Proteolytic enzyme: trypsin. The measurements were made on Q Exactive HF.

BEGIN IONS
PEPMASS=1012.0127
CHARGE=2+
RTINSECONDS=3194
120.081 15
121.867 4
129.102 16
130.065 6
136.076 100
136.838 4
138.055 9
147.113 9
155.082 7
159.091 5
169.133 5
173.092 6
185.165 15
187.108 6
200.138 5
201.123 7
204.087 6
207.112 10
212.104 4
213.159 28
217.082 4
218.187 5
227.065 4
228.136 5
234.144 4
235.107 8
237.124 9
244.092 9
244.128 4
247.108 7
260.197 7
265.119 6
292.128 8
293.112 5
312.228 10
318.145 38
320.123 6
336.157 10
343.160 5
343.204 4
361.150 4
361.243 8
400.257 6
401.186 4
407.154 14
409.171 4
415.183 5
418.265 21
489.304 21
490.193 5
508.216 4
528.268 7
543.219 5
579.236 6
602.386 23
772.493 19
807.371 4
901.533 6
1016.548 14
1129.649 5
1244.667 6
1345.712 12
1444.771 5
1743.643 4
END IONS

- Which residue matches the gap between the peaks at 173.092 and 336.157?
  Delta = 163.065; match: tyrosine (Y) (residue mass 163.063).

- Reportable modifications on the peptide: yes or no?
  No modifications to list.

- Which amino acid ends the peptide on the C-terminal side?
  Lysine [K].

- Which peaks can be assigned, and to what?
  147.113,y1
260.197,y2
361.243,y3
418.265,y4
489.304,y5
602.386,y6
772.493,y8
901.533,y9
1016.548,y10
1129.649,y11
1244.667,y12
1345.712,y13
1444.771,y14
173.092,b2
336.157,b3
579.236,b6
129.102,y1-H2O
400.257,y4-H2O
155.082,b2-H2O
318.145,b3-H2O
201.123,int. VT
207.112,int. YA-CO
217.082,int. TD
235.107,int. YA
237.124,int. TY-CO
244.092,int. AGD
247.108,int. TY-H2O
265.119,int. TY
292.128,int. YAG
343.160,int. AGDV
407.154,int. YAGD
415.183,int. IDEG
136.076,imm(Y)

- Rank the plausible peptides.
  1. ATYAGDVTDIDEGILAGTLK 99%

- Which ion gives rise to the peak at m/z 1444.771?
  The peak at m/z 1444.771 comes from y14, that is, the last 14 residues (VTDIDEGILAGTLK), charge 1+.

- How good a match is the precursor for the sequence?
  Calc. m/z 1012.0151, error -2.4 ppm.